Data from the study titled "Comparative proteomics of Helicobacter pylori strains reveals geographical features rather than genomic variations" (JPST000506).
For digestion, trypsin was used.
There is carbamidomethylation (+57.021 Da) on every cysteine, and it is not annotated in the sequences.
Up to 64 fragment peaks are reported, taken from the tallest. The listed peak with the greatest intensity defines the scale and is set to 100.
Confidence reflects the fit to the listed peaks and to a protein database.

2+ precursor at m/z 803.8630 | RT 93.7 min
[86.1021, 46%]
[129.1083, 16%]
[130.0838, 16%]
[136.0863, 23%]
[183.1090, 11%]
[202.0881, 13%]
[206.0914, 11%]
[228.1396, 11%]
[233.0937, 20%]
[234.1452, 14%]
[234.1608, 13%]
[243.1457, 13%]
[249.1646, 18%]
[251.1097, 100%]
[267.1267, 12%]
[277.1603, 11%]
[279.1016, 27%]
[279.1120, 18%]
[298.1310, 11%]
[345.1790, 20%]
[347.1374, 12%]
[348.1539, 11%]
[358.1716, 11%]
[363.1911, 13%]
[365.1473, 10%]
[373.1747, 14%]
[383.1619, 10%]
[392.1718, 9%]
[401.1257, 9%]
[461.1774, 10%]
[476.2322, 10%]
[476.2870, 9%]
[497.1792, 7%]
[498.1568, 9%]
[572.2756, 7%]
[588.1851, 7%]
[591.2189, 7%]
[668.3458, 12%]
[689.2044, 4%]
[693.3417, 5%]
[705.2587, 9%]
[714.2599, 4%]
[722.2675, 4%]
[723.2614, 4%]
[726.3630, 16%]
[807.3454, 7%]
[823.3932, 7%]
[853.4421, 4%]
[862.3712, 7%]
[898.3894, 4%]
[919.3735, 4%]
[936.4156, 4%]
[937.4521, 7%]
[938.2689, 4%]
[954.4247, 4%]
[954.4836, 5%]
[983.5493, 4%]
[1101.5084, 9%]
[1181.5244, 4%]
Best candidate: DYINFNNSYLESK
Probability correct: 99%
PTMs: none
Chemical formula: C72H103N17O25
Precursor error: -12.2 ppm
Explained intensity: 38%
Bond coverage: 8 of 12
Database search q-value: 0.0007
Residues whose order the peaks leave open: D1-Y2, S8-Y9, S12-K13
Peak labels: 251.1097 -> a2, 279.1016 -> b2, 345.1790 -> y3-H2O, 130.0838 -> y1-NH3, 726.3630 -> y6, 234.1452 -> y2, 363.1911 -> y3, 347.1374 -> internal NSY-H2O, 365.1473 -> internal NSY, 476.2870 -> y4, 1101.5084 -> y9, 392.1718 -> b3, 937.4521 -> y8-NH3, 823.3932 -> y7-NH3, 936.4156 -> y8-H2O, 954.4247 -> y8